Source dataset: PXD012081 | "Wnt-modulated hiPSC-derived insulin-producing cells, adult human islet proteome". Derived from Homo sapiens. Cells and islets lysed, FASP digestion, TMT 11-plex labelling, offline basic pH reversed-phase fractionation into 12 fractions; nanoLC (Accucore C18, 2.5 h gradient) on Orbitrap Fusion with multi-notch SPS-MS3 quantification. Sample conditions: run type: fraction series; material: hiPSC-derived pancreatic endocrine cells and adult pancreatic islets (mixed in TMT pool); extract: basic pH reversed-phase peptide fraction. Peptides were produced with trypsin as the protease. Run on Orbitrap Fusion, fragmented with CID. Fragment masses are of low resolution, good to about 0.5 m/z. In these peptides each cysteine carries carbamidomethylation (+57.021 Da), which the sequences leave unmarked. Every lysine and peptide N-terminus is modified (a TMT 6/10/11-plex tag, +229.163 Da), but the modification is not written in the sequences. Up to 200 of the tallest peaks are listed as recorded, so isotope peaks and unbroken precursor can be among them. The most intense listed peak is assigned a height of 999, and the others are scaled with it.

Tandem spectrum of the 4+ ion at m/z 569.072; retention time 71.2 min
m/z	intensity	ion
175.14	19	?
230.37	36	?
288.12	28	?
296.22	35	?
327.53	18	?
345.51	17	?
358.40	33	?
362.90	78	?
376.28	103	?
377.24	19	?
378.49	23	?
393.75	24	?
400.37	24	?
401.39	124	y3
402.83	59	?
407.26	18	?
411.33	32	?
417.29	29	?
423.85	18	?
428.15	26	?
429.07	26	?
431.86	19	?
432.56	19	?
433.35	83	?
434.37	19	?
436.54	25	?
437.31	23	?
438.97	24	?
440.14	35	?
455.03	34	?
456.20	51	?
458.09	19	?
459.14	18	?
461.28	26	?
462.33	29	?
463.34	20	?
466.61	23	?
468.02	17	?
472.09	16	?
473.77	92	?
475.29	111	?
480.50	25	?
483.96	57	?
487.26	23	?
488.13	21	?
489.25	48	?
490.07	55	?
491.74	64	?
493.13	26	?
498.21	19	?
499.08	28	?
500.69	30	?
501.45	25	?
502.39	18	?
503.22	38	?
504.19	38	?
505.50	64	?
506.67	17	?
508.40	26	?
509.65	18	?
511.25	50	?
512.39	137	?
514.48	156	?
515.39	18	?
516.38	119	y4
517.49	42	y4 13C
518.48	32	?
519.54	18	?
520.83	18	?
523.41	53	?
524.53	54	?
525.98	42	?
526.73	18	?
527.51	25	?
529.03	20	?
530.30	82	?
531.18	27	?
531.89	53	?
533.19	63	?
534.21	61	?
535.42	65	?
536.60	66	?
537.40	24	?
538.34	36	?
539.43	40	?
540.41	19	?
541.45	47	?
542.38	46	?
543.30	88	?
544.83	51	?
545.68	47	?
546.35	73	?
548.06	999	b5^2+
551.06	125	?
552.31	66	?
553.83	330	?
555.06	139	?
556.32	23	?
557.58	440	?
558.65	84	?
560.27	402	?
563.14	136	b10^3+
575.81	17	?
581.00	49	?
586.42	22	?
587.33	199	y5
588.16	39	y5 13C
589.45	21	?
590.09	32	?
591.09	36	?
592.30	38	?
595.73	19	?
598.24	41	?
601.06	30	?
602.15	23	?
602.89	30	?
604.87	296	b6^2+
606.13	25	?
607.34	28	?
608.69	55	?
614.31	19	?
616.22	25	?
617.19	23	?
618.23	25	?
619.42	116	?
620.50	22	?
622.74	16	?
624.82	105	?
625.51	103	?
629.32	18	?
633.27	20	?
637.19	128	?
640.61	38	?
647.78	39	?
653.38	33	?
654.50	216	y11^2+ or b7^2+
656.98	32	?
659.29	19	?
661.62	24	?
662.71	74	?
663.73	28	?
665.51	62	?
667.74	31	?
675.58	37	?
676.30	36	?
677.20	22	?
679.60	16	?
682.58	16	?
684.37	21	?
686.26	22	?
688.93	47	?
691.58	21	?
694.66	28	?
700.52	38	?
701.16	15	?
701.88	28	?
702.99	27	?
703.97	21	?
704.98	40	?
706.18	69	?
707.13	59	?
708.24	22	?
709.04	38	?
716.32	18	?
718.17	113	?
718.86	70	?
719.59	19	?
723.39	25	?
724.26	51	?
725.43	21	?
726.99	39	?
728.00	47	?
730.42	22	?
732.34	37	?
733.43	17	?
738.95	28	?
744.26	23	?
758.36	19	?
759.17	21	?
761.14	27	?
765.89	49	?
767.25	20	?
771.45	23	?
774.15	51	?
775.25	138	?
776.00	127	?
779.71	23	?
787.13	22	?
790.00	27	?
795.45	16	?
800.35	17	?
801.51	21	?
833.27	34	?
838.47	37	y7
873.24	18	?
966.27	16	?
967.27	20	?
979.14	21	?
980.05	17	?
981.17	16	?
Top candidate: EKYSELVQNHADLLR (confidence 0.99)
Calculated mass: 2272.2581 Da; Explained intensity: 21%; Protein match: Huntingtin-interacting protein 1 (HIP1, O00291); Observed mass: 2272.259 Da; Order not fixed by the main ion series: E1-E5, V7-Q8, N9-H10, L13-R15